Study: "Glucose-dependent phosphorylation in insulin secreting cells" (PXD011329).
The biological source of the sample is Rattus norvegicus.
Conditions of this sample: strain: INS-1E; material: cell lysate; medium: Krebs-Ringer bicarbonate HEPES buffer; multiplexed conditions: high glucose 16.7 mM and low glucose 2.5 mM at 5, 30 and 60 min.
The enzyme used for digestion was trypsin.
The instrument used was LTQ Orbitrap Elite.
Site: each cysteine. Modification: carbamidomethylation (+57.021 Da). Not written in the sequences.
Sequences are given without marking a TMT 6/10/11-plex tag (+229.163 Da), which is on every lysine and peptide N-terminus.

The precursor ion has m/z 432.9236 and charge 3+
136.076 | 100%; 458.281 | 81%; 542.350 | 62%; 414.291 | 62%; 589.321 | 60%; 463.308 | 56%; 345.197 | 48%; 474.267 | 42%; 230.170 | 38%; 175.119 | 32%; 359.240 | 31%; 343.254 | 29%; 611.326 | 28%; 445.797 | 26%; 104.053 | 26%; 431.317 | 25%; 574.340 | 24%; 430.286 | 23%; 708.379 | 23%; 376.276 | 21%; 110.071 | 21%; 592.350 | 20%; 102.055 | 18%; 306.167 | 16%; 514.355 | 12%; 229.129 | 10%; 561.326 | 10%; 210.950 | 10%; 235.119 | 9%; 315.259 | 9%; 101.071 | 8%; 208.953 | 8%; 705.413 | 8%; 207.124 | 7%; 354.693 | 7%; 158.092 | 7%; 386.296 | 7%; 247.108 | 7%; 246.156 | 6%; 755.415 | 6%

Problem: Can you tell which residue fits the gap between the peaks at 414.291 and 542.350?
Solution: Gap: 128.059 | Match: glutamine (Q) | Residue mass: 128.059

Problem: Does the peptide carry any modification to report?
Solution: Nope.

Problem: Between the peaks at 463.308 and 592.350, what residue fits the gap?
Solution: It works out to 129.042, which fits glutamate (E) (residue mass 129.043).

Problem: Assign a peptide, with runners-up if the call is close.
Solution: LAQYESK
Estimated confidence: 0.99

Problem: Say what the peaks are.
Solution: 136.076 immonium Y | 542.350 b3+ | 414.291 b2+ | 463.308 y2+ | 230.170 cleaved tag | 343.254 b1+ | 574.340 y3-H2O+ | 376.276 y1+ | 592.350 y3+ | 102.055 immonium E | 514.355 a3+ | 315.259 a1+ | 101.071 immonium Q | 705.413 b4+ | 386.296 a2+ | 755.415 y4+

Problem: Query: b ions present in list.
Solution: b1, b2, b3 and b4.

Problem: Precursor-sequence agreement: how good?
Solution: -0.1 ppm, based on a calculated m/z of 432.9236.

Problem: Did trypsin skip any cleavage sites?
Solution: No site was missed.